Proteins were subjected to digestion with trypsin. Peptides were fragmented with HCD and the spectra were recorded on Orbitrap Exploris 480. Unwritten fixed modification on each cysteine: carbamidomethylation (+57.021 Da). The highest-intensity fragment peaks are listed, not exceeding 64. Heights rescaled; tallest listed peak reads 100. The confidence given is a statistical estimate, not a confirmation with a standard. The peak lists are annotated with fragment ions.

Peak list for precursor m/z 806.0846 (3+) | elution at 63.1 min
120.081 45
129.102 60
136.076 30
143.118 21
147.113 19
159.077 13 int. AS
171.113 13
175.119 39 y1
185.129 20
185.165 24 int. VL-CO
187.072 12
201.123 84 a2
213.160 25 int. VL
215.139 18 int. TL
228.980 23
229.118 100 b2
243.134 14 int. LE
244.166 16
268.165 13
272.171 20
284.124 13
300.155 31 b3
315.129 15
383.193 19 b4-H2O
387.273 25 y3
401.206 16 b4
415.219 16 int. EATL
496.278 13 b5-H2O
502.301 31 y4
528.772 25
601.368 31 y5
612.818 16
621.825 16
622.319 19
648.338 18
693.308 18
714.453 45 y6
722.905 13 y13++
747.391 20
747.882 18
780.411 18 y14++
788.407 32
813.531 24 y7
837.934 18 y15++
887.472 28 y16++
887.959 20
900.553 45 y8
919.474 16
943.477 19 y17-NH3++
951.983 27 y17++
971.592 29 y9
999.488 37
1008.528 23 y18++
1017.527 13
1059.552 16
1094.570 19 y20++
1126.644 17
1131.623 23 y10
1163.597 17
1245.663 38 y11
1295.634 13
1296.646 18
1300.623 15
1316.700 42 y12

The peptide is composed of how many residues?
Peptide length = 22 residues.

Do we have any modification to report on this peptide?
No reportable modification.

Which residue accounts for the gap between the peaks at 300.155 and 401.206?
Gap of 101.051 observed, consistent with residue mass 101.048 for threonine (T).

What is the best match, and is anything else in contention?
VEATLEVDDKANCASVLVDVIR, 99%

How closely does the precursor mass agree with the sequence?
The calculated m/z equals 806.0845; accordingly, the error equals +0.2 ppm.

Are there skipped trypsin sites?
1, namely after K10.

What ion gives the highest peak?
Peak at m/z 229.118, assigned b2: the first 2 residues (VE), charge 1+.

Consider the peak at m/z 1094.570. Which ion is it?
That's y20++ at m/z 1094.570, in other words the last 20 residues (ATLEVDDKANCASVLVDVIR), charge 2+.